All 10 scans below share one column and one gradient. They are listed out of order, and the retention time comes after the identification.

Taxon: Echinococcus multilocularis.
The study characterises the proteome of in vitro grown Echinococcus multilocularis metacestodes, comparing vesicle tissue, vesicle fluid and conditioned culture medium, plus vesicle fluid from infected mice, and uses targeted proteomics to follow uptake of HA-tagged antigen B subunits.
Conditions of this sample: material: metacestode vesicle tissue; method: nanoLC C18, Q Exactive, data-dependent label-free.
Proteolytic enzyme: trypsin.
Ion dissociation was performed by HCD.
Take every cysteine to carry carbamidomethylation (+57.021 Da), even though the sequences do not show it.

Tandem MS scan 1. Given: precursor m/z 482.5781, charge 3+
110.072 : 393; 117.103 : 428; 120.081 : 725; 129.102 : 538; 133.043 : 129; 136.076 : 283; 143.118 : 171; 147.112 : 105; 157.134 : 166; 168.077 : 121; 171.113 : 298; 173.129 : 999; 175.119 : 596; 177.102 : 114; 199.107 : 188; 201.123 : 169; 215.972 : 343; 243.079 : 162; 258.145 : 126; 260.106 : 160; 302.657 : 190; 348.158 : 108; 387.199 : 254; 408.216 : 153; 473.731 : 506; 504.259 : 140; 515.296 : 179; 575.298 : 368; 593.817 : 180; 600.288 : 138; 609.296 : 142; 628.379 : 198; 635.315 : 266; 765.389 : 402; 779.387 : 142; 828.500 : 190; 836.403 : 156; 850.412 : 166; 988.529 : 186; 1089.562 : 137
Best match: VCPTCSLIKPDR (0.99)
Explained peaks:
* 133.043 = immonium C(cam)
* 175.119 = y1
* 260.106 = b2
* 387.199 = y3
* 515.296 = y4
* 593.817 = y10++
* 628.379 = y5
* 828.500 = y7
* 988.529 = y8
* 1089.562 = y9
Retention time: 21.5 min

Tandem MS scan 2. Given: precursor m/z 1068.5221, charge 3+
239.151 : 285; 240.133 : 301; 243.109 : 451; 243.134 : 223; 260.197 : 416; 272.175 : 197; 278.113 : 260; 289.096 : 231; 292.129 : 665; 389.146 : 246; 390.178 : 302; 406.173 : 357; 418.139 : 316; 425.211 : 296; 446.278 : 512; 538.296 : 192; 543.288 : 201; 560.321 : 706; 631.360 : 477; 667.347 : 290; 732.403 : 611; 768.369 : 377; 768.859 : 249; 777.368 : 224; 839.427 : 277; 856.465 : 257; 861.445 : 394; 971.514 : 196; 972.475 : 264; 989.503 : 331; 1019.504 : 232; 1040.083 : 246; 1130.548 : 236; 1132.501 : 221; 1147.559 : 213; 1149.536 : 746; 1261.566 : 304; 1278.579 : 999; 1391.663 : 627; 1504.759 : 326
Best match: QKGQLETAYQYNQFLIECQETANWIK (0.99)
Explained peaks:
* 239.151 = b2-H2O
* 240.133 = b2-NH3
* 243.109 = internal NQ
* 243.134 = internal LE
* 260.197 = y2
* 278.113 = internal YN
* 289.096 = internal CQ
* 292.129 = internal YQ
* 390.178 = internal NQF
* 406.173 = internal QYN
* 418.139 = internal ECQ
* 425.211 = b4-NH3
* 446.278 = y3
* 538.296 = b5-NH3
* 543.288 = y4-NH3
* 560.321 = y4
* 631.360 = y5
* 667.347 = b6-NH3
* 732.403 = y6
* 768.369 = b13-NH3++
* 839.427 = b8-NH3
* 856.465 = b8
* 861.445 = y7
* 972.475 = y8-NH3
* 989.503 = y8
* 1019.504 = b9
* 1130.548 = b10-NH3
* 1132.501 = y9-NH3
* 1147.559 = b10
* 1149.536 = y9
* 1261.566 = y10-NH3
* 1278.579 = y10
* 1391.663 = y11
* 1504.759 = y12
Retention time: 41.0 min

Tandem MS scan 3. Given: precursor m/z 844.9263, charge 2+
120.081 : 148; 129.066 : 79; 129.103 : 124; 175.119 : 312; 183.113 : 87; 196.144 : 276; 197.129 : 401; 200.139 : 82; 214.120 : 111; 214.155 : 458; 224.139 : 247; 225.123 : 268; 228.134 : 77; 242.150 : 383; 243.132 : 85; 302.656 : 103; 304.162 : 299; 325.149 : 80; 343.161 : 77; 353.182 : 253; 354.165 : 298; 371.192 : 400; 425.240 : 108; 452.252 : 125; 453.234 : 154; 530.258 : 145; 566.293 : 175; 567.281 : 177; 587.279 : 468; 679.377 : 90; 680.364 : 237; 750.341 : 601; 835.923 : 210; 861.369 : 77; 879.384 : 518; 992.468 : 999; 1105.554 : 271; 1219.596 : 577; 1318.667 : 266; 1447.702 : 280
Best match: QLEVNILEYGPEER (0.99)
Explained peaks:
* 175.119 = y1
* 200.139 = internal NI-CO
* 214.120 = internal VN
* 214.155 = a2
* 224.139 = b2-H2O
* 225.123 = b2-NH3
* 228.134 = internal NI
* 242.150 = b2
* 243.132 = internal LE
* 304.162 = y2
* 325.149 = internal EVN-H2O
* 343.161 = internal EVN
* 353.182 = b3-H2O
* 354.165 = b3-NH3
* 371.192 = b3
* 452.252 = b4-H2O
* 453.234 = b4-NH3
* 530.258 = y4
* 566.293 = b5-H2O
* 567.281 = b5-NH3
* 587.279 = y5
* 679.377 = b6-H2O
* 680.364 = b6-NH3
* 750.341 = y6
* 835.923 = p-H2O++
* 861.369 = y7-H2O
* 879.384 = y7
* 992.468 = y8
* 1105.554 = y9
* 1219.596 = y10
* 1318.667 = y11
* 1447.702 = y12
Retention time: 37.0 min

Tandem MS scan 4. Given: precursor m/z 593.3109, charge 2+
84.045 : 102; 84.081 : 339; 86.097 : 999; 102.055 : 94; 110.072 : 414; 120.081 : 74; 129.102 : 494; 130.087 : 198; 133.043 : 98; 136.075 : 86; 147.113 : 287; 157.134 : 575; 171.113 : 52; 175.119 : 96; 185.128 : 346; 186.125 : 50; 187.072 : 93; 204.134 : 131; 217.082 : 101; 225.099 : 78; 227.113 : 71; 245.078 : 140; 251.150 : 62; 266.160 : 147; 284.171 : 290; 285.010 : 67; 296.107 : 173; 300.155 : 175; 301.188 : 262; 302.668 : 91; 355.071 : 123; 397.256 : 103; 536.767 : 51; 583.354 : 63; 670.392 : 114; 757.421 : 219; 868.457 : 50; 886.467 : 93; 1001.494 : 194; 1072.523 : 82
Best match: LADESSSVIHK (0.99)
Explained peaks:
* 84.045 = immonium E-H2O
* 84.081 = immonium K-NH3
* 86.097 = immonium L/I
* 102.055 = immonium E
* 110.072 = immonium H
* 129.102 = y1-H2O
* 130.087 = y1-NH3
* 147.113 = y1
* 157.134 = a2
* 185.128 = b2
* 187.072 = internal AD
* 217.082 = internal ES
* 245.078 = internal DE
* 251.150 = internal IH
* 266.160 = y2-H2O
* 284.171 = y2
* 300.155 = b3
* 397.256 = y3
* 536.767 = y10++
* 583.354 = y5
* 670.392 = y6
* 757.421 = y7
* 868.457 = y8-H2O
* 886.467 = y8
* 1001.494 = y9
* 1072.523 = y10
Retention time: 16.7 min

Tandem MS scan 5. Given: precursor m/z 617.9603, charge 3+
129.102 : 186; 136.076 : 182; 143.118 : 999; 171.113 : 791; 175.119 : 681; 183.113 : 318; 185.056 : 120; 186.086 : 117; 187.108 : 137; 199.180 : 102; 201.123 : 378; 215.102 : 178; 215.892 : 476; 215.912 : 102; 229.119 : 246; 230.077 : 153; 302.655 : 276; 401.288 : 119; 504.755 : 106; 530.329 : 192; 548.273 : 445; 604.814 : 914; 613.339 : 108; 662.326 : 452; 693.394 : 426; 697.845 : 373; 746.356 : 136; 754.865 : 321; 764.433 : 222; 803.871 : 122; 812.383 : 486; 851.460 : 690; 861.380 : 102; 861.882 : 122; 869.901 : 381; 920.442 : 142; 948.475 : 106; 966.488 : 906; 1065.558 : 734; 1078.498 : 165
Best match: LDDNADLSAFCGRLER (0.99)
Explained peaks:
* 175.119 = y1
* 186.086 = internal NA
* 201.123 = a2
* 229.119 = b2
* 230.077 = internal DN
* 504.755 = y8++
* 548.273 = y9++
* 604.814 = y10++
* 613.339 = y5-NH3
* 662.326 = y11++
* 697.845 = y12++
* 746.356 = y13-NH3++
* 754.865 = y13++
* 803.871 = y14-NH3++
* 812.383 = y14++
* 861.380 = y15-NH3++
* 861.882 = y15-NH3++ iso1
* 869.901 = y15++
* 920.442 = y7-NH3
* 1078.498 = y9-NH3
Likely co-fragmented peptide: AVVDSAYEIIR (2+, m/z 618.34): b2 171.113, y3 401.288, y4 530.329, y5 693.394, y6 764.433, y7 851.460, y8 966.488, y9 1065.558
Retention time: 31.5 min

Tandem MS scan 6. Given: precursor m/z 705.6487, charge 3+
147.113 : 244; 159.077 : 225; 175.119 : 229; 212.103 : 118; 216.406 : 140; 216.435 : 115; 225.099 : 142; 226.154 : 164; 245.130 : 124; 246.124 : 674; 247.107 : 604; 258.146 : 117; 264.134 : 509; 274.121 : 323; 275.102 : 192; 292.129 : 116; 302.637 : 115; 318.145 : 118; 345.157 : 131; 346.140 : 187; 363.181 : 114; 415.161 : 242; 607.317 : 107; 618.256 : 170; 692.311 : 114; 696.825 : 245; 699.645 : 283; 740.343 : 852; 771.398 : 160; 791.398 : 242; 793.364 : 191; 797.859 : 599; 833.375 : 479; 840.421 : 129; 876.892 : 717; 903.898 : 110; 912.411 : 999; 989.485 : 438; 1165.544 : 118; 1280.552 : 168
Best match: QYASADSSCRPVTGVCNSR (0.99)
Explained peaks:
* 159.077 = internal AS
* 175.119 = y1
* 258.146 = internal VTG
* 264.134 = a2
* 274.121 = b2-H2O
* 275.102 = b2-NH3
* 292.129 = b2
* 345.157 = b3-H2O
* 346.140 = b3-NH3
* 618.256 = b6-H2O
* 692.311 = y6
* 696.825 = y12++
* 699.645 = p-H2O+++
* 740.343 = y13++
* 793.364 = y7
* 797.859 = y14++
* 833.375 = y15++
* 876.892 = y16++
* 903.898 = y17-NH3++
* 912.411 = y17++
* 989.485 = y9
Retention time: 18.2 min

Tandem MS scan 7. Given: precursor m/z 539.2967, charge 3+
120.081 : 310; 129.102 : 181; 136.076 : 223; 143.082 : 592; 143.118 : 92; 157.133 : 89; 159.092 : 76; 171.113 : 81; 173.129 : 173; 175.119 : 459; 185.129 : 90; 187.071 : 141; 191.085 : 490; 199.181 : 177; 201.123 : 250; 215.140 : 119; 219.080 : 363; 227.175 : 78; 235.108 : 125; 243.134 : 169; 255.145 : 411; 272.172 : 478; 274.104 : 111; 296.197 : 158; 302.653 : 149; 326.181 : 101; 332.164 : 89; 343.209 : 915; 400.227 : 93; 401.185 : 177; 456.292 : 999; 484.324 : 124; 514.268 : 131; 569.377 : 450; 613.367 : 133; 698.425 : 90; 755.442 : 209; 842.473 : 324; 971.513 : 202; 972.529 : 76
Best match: SMLSLLESGELIAPR (0.99)
Explained peaks:
* 157.133 = internal IA-CO
* 173.129 = internal LS-CO
* 175.119 = y1
* 185.129 = internal IA
* 187.071 = internal GE
* 191.085 = a2
* 199.181 = internal LL-CO
* 201.123 = internal LS
* 215.140 = internal LE-CO
* 219.080 = b2
* 227.175 = internal LL
* 243.134 = internal LE
* 255.145 = y2-NH3
* 272.172 = y2
* 274.104 = internal ESG
* 326.181 = y3-NH3
* 332.164 = b3
* 343.209 = y3
* 401.185 = b4-H2O
* 456.292 = y4
* 514.268 = b5-H2O
* 569.377 = y5
* 698.425 = y6
* 755.442 = y7
* 842.473 = y8
* 971.513 = y9
Retention time: 46.3 min

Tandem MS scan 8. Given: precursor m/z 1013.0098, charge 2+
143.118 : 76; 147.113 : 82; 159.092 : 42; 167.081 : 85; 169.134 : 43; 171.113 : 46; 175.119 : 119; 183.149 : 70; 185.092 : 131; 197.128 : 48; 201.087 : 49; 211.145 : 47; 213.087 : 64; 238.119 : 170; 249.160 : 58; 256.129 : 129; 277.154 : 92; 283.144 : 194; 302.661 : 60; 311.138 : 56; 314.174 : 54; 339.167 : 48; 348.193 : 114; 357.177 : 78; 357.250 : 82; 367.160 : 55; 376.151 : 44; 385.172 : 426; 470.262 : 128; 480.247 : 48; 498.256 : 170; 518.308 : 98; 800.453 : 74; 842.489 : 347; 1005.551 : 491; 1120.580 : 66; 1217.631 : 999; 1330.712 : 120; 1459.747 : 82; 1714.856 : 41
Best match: YFPSAELPDYPGGLPVFR (0.99)
Explained peaks:
* 143.118 = internal GL-CO
* 167.081 = internal PS-H2O
* 169.134 = internal PV-CO
* 171.113 = internal GL
* 175.119 = y1
* 183.149 = internal LP-CO
* 185.092 = internal PS
* 197.128 = internal PV
* 201.087 = internal AE
* 211.145 = internal LP
* 213.087 = internal PD
* 238.119 = internal PSA-H2O
* 256.129 = internal PSA
* 283.144 = a2
* 311.138 = b2
* 376.151 = internal PDY
* 385.172 = internal PSAE
* 498.256 = internal PSAEL
* 518.308 = y4
* 842.489 = y8
* 1005.551 = y9
* 1120.580 = y10
* 1217.631 = y11
* 1330.712 = y12
* 1459.747 = y13
* 1714.856 = y16
Retention time: 44.4 min

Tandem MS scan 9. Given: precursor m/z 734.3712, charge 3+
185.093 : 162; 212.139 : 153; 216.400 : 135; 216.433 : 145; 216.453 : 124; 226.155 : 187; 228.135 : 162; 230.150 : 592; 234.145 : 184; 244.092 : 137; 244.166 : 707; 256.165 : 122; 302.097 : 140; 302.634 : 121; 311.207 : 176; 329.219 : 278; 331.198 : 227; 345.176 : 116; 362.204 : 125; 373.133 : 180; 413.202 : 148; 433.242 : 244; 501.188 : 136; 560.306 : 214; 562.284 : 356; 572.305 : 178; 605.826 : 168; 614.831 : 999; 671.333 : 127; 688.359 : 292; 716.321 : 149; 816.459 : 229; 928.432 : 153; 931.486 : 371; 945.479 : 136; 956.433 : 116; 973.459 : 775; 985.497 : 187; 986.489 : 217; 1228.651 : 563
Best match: TKVQDQSADPSIDKQSAASPK (0.99)
Explained peaks:
* 185.093 = internal PS
* 212.139 = b2-H2O
* 226.155 = y2-H2O
* 228.135 = y5-H2O++
* 230.150 = b2
* 244.092 = internal QD
* 244.166 = y2
* 311.207 = b3-H2O
* 329.219 = b3
* 331.198 = y3
* 413.202 = internal DPSI
* 560.306 = y6
* 572.305 = b5
* 605.826 = y12-H2O++
* 614.831 = y12++
* 671.333 = y7-NH3
* 688.359 = y7
* 816.459 = y8
* 928.432 = y18-NH3++
* 931.486 = y9
* 956.433 = b9-NH3
* 973.459 = b9
* 986.489 = y19++
* 1228.651 = y12
Retention time: 16.2 min

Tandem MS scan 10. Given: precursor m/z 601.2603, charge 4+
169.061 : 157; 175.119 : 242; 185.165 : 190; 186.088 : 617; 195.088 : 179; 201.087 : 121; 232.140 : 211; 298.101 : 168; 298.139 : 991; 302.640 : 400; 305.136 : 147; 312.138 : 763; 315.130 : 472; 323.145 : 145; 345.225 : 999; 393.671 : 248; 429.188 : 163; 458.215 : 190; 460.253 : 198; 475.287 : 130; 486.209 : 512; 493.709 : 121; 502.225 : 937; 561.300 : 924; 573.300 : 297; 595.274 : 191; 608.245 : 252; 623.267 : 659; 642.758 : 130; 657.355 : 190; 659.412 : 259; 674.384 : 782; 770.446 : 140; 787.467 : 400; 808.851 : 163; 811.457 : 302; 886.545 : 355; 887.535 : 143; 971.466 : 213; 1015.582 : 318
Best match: HGQYHYAENDSECHLTDLGR (0.99)
Explained peaks:
* 175.119 = y1
* 195.088 = b2
* 201.087 = internal AE
* 232.140 = y2
* 305.136 = b3-H2O
* 312.138 = b5++
* 323.145 = b3
* 345.225 = y3
* 393.671 = b6++
* 429.188 = b7++
* 458.215 = a4
* 460.253 = y4
* 486.209 = b4
* 493.709 = b8++
* 561.300 = y5
* 595.274 = a5
* 608.245 = b10++
* 623.267 = b5
* 642.758 = b11-H2O++
* 657.355 = y6-NH3
* 674.384 = y6
* 808.851 = y14++
* 971.466 = y8
Likely co-fragmented peptide: NAEVQAIQTVK (2+, m/z 600.83): b2 186.088, b3 315.130, y4 475.287, y6 659.412, y7 787.467, y9 1015.582
Retention time: 21.5 min